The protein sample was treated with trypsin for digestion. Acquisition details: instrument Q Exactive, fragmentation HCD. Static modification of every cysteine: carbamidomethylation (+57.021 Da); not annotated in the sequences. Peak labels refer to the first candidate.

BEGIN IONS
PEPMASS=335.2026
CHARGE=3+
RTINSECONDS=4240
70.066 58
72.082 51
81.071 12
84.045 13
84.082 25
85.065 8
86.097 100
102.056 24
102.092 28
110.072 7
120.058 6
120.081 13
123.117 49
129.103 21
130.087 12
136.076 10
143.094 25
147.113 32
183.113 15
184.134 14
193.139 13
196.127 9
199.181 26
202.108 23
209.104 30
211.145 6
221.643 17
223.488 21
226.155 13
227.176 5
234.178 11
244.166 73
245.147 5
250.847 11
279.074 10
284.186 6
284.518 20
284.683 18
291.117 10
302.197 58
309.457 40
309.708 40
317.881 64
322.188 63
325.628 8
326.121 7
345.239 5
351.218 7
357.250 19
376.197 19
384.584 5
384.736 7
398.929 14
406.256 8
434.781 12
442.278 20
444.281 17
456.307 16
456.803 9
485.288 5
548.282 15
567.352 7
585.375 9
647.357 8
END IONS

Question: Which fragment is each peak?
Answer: 70.066 imm(P); 72.082 imm(V); 84.045 imm(E-H2O); 84.082 imm(K-NH3); 86.097 imm(L/I); 102.056 imm(E); 110.072 imm(H); 129.103 y1-H2O; 130.087 y1-NH3; 147.113 y1; 209.104 b2; 226.155 y2-H2O; 244.166 y2; 322.188 b3; 357.250 y3; 548.282 b5; 567.352 y5-H2O; 647.357 b6

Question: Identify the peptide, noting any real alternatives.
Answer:
1. AHIPEVLPK (firm, 99%)

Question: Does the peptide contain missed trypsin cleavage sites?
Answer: No missed cleavages.

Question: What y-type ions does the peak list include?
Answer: y1, y2 and y3.

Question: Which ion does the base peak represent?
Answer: m/z 86.097, ion imm(L/I), the immonium ion of leucine or isoleucine.

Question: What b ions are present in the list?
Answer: b2, b3, b5 and b6.